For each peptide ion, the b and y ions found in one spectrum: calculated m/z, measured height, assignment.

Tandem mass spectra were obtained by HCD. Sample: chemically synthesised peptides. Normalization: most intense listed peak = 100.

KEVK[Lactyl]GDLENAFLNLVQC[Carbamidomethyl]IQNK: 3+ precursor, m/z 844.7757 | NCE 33
147.113 56 y1
258.145 68 b2
261.156 89 y2
389.214 32 y3
502.298 18 y4
543.277 23 b9²⁺
557.329 22 b4
578.796 66 b10²⁺
729.378 28 b6
822.436 31 b14²⁺
842.462 28 b7
971.504 46 b8
1085.547 42 b9
1156.584 100 b10
1303.653 32 b11

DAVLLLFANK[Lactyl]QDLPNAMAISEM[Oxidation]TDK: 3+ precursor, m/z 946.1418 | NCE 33
147.113 19 y1
187.071 35 b2
262.140 8 y2
286.140 100 b3
363.187 17 y3
399.224 82 b4
510.223 11 y4
512.308 52 b5
625.392 19 b6
639.265 11 y5
662.300 36 y12²⁺
726.297 38 y6
772.460 9 b7
776.355 17 y14²⁺
839.382 15 y7
840.384 13 y15²⁺
843.497 6 b8
910.419 31 y8
1041.459 21 y9
1112.496 17 y10
1157.656 11 b10
1226.539 10 y11
1323.592 50 y12

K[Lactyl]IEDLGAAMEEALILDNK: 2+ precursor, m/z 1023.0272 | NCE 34
147.113 7 y1
261.156 30 y2
314.207 7 b2
443.250 100 b3
558.277 2 b4
671.361 3 b5
1001.497 4 b9
1330.620 4 b12
1374.693 4 y13
1556.788 3 b14

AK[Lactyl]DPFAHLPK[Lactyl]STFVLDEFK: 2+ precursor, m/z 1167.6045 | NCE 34
147.113 57 y1
272.160 42 b2
294.181 77 y2
387.187 78 b3
423.224 27 y3
538.251 43 y4
631.309 17 b5
651.335 50 y5
702.346 31 b6
750.403 17 y6
839.405 78 b7
897.472 18 y7
952.489 78 b8
974.514 15 y16²⁺
998.519 11 y8
1049.542 11 b9
1085.551 18 y9
1382.720 100 y11
1495.804 17 y12

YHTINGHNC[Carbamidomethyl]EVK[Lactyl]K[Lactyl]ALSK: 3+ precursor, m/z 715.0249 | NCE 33
147.113 12 y1
234.145 30 y2
301.130 100 b2
347.229 12 y3
402.177 10 b3
409.753 1 y6²⁺
412.196 4 b7²⁺
418.266 19 y4
469.217 4 b8²⁺
618.382 15 y5
629.304 1 b5
686.326 3 b6
757.885 7 y12²⁺
818.498 19 y6
823.385 3 b7
917.567 14 y7
937.427 1 b8
955.465 2 b15²⁺
1046.609 10 y8
1514.763 1 y12